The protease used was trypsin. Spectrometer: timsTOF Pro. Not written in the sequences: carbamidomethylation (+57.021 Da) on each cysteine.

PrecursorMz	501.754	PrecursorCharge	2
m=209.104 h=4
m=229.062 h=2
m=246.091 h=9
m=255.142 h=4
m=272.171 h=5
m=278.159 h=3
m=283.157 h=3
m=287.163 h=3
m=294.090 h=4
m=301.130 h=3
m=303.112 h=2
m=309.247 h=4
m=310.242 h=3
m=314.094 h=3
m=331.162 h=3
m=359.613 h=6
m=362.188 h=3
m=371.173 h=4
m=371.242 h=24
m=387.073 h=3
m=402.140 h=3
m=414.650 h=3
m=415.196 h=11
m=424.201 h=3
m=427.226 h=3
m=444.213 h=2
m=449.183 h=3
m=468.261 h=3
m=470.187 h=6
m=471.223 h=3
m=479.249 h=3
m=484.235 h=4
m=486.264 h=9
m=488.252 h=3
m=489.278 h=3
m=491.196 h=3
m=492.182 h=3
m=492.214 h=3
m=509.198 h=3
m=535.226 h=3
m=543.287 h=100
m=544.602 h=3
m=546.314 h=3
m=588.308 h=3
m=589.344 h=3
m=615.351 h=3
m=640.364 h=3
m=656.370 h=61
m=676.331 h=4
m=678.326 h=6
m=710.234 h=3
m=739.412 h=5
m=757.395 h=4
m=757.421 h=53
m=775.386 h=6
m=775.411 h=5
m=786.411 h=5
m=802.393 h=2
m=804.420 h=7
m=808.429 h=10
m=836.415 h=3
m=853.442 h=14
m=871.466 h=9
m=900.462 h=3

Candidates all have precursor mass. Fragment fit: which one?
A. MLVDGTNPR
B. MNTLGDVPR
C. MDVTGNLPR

Option B, MNTLGDVPR. Ion types: b and y; matched: 2 for A, 8 for B and 2 for C.

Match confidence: firm, 99%
Fragment annotation:
y5+ 543.29
y6+ 656.37
y7+ 757.42
y3+ 371.24
y8-H2O+ 853.44
b2+ 246.09
y4+ 486.26
y8+ 871.47
y2+ 272.17
y7-H2O+ 739.41
y2-NH3+ 255.14
y8-H2O++ 427.23
y4-H2O+ 468.26
b2-NH3+ 229.06